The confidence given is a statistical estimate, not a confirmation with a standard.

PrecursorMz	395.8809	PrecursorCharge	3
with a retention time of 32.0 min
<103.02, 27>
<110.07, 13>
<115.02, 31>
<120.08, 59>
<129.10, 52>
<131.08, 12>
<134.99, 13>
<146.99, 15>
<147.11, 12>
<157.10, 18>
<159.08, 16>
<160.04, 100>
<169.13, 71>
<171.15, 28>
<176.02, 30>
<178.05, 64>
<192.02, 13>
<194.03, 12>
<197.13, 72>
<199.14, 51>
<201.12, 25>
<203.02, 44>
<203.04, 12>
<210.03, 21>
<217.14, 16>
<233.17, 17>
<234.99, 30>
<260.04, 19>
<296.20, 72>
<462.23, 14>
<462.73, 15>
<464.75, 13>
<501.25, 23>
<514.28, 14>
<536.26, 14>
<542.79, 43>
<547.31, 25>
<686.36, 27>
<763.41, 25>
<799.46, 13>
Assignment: TGVELGKPTHF
Chance of being right: 95%
Calculated mass: 1184.6190 Da
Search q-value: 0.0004
Protein match: Filamin-A (FLNA, P21333)
Protein positions: 885-895
Measured neutral mass: 1184.621 Da
Peptide ends: one end was not made by the enzyme
Annotated peaks:
<103.02, 27> = unknown
<110.07, 13> = imm. H
<115.02, 31> = unknown
<120.08, 59> = imm. F
<129.10, 52> = unknown
<131.08, 12> = a2
<134.99, 13> = unknown
<146.99, 15> = unknown
<147.11, 12> = unknown
<157.10, 18> = unknown
<159.08, 16> = b2
<160.04, 100> = unknown
<169.13, 71> = unknown
<171.15, 28> = unknown
<176.02, 30> = unknown
<178.05, 64> = unknown
<192.02, 13> = unknown
<194.03, 12> = unknown
<197.13, 72> = unknown
<199.14, 51> = unknown
<201.12, 25> = unknown
<203.02, 44> = unknown
<203.04, 12> = unknown
<210.03, 21> = unknown
<217.14, 16> = unknown
<233.17, 17> = unknown
<234.99, 30> = unknown
<260.04, 19> = unknown
<296.20, 72> = unknown
<462.23, 14> = unknown
<462.73, 15> = unknown
<464.75, 13> = y8²⁺
<501.25, 23> = y4
<514.28, 14> = y9²⁺
<536.26, 14> = unknown
<542.79, 43> = y10²⁺
<547.31, 25> = unknown
<686.36, 27> = y6
<763.41, 25> = unknown
<799.46, 13> = unknown

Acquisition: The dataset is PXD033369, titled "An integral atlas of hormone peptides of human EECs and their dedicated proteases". Sample organism: Homo sapiens. Human ileum-derived organoids with doxycycline-inducible NEUROG3 were differentiated into enteroendocrine cells to study prohormone processing. CRISPR-Cas9 knockouts of hormone-processing proteases (PCSK1, PCSK2, PCSK1/PCSK2, CPE, CPB1 and others) were compared with parental and wild-type sibling clones by peptidomics of intracellular lysates and stimulated secretomes, in technical triplicates. Sample details: genotype: wild type. Digestion protease: trypsin. What were the spectra measured on? Orbitrap Exploris 480.